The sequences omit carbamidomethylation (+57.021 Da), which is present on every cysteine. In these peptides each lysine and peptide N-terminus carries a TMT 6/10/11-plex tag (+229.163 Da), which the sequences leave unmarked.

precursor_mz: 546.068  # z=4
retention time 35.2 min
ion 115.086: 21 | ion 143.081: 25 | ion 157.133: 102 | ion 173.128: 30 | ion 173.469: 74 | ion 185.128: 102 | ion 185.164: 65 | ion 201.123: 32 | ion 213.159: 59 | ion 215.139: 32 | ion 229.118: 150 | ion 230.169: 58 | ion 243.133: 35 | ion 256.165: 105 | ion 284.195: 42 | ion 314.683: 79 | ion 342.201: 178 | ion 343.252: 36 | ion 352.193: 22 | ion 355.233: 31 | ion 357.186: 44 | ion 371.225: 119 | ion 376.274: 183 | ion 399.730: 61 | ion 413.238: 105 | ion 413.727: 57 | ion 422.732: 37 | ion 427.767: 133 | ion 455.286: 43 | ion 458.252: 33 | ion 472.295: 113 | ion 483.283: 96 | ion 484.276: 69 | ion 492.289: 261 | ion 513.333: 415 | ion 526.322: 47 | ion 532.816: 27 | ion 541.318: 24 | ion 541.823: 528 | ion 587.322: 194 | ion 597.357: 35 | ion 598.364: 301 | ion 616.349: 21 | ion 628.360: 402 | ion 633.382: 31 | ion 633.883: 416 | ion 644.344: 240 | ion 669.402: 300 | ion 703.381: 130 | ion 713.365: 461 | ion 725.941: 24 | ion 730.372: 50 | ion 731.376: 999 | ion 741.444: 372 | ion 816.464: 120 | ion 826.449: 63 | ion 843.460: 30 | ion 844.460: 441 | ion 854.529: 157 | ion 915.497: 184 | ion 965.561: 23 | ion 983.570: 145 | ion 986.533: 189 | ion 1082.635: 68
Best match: LEN(+0.98)GSLAAIVEIIDHK [99%]
PTMs: deamidation on N3
Elemental formula: C92[13C]8H167N21[15N]2O30
Calculated monoisotopic mass: 2180.2458 Da
Protein match: 60S ribosomal protein L14-like protein (CTHT_0014490, G0S1R0)
Location: 22-37
Taxon: Chaetomium thermophilum
Neutral mass: 2180.243 Da
Stretches of unproven order: none
Assigned peaks: 376.274 is y_1; 513.333 is y_2; 628.360 is y_3; 314.683 is y_3^2; 741.444 is y_4; 371.225 is y_4^2; 854.529 is y_5; 427.767 is y_5^2; 983.570 is y_6; 492.289 is y_6^2; 1082.635 is y_7; 541.823 is y_7^2; 598.364 is y_8^2; 633.883 is y_9^2; 669.402 is y_10^2; 725.941 is y_11^2; 343.252 is b_1; 472.295 is b_2; 587.322 is b_3; 644.344 is b_4; 731.376 is b_5; 844.460 is b_6; 915.497 is b_7; 986.533 is b_8; 965.561 is y_6-H2O; 483.283 is y_6-H2O^2; 532.816 is y_7-H2O^2; 713.365 is b_5-H2O; 826.449 is b_6-H2O; 616.349 is a_4; 703.381 is a_5; 816.464 is a_6; 115.086 is int. AA-CO; 143.081 is int. AA; 157.133 is int. LA-CO; 173.128 is int. SL-CO; 185.128 is int. LA; 185.164 is int. IV-CO; 201.123 is int. SL; 213.159 is int. IV; 215.139 is int. EI-CO; 229.118 is int. VE; 243.133 is int. EI; 256.165 is int. LAA; 284.195 is int. AIV; 342.201 is int. IVE; 355.233 is int. AAIV; 413.238 is int. AIVE; 455.286 is int. IVEI; 230.169 is cleaved tag

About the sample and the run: Sample source (organism): Thermochaetoides thermophila. Experimental condition: strain: CGMCC 3.17990; material: mycelium; medium: CCM medium; time: 3 days growth; temperature: 30, 50 and 55 °C mixed in one TMT set; fraction: 18. The peptides come from proteins digested with trypsin. The mass spectrometer used was Q Exactive Plus, with HCD as the fragmentation method.